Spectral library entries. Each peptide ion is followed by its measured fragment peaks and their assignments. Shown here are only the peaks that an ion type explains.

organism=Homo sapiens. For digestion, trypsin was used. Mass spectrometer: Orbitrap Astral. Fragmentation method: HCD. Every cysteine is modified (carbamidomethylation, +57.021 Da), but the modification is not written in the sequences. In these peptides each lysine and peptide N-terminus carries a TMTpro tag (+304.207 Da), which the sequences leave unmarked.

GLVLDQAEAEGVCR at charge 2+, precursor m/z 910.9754
pic 175.119 / 28.5 y1+, pic 315.127 / 13.1 int DQA, pic 318.122 / 27.5 y2-NH3+, pic 362.236 / 24.6 b1+, pic 475.316 / 35.3 b2+, pic 491.237 / 21.5 y4+
pic 574.392 / 9.8 b3+, pic 802.501 / 51.7 b5+, pic 930.561 / 13.1 b6+, pic 1002.422 / 10.3 y9-NH3+, pic 1019.455 / 100.0 y9+, pic 1134.483 / 18.5 y10+
pic 1247.567 / 39.5 y11+, pic 1330.717 / 25.9 b10+, pic 1459.715 / 17.3 y13+
Certainty: 0.99

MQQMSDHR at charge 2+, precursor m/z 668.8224
pic 110.071 / 21.2 immonium H, pic 112.086 / 3.5 immonium R-NH3, pic 157.108 / 6.2 y1-H2O+, pic 158.094 / 3.3 y1-NH3+, pic 175.118 / 30.2 y1+, pic 294.168 / 6.6 y2-H2O+
pic 295.152 / 6.1 y2-NH3+, pic 305.214 / 11.1 cleaved tag, pic 312.177 / 100.0 y2+, pic 692.373 / 7.0 b3+, pic 773.329 / 3.4 y6+, pic 1025.469 / 17.0 b6+
pic 1162.540 / 4.0 b7+
Certainty: 0.95